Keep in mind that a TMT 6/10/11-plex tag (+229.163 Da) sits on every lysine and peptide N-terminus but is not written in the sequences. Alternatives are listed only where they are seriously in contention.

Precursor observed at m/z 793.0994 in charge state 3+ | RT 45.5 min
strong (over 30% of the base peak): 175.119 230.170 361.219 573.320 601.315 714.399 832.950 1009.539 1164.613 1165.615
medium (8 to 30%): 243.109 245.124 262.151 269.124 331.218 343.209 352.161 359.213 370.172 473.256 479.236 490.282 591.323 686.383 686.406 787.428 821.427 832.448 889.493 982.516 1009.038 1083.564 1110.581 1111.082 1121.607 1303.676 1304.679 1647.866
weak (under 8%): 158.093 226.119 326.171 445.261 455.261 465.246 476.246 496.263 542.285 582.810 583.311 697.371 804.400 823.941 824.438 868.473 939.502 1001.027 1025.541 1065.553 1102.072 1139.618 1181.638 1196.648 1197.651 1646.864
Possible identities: {"ENQLPGNTLPQNRPIDVSR": "firm, 99%"}
Modified residues: only the fixed ones | Chemical formula: C98[13C]4H170N31[15N]O33 | Monoisotopic mass: 2376.2713 Da | Matched intensity: 81% | Organism: Drosophila melanogaster | Observed mass: 2376.276 Da
What each peak is:
m/z 158.093: y1-NH3
m/z 175.119: y1
m/z 226.119: int PQ
m/z 230.170: intact tag
m/z 243.109: int NQ
m/z 245.124: y2-NH3
m/z 262.151: y2
m/z 269.124: int PGN
m/z 326.171: int PID
m/z 331.218: a1
m/z 343.209: y3-H2O
m/z 359.213: b1
m/z 361.219: y3
m/z 370.172: int PGNT
m/z 445.261: a2
m/z 473.256: b2
m/z 476.246: y4
m/z 496.263: int PQNR
m/z 573.320: a3
m/z 582.810: y10-NH3 2+
m/z 583.311: y10-NH3 2+ isotope
m/z 591.323: y10 2+
m/z 601.315: b3
m/z 686.383: y6
m/z 686.406: a4
m/z 697.371: b4-NH3
m/z 714.399: b4
m/z 787.428: precursor-NH3 3+
m/z 823.941: y15-NH3 2+
m/z 824.438: y15-NH3 2+ isotope
m/z 832.448: y15 2+
m/z 832.950: y15 2+ isotope
m/z 868.473: b6
m/z 939.502: y8-NH3
m/z 982.516: b7
m/z 1001.027: y18-H2O 2+
m/z 1009.038: b16 2+
m/z 1065.553: b8-H2O
m/z 1083.564: b8
m/z 1164.613: y10-NH3
m/z 1165.615: y10-NH3 isotope
m/z 1181.638: y10
m/z 1196.648: b9
m/z 1197.651: b9 isotope
m/z 1646.864: y15-NH3
m/z 1647.866: y15-NH3 isotope

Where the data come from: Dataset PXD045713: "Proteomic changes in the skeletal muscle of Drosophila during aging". Origin (species): Drosophila melanogaster. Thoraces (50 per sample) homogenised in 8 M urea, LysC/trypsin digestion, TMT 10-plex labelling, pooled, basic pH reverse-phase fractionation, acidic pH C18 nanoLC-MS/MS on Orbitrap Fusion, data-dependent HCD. The sample: run type: fraction series; strain: w1118; material: thorax (skeletal muscle), male; mixed conditions: age 1 week and 8 weeks; fraction: 8. Protease for the digest: trypsin. The fragmentation method was HCD, and the measurements were made on Orbitrap Fusion.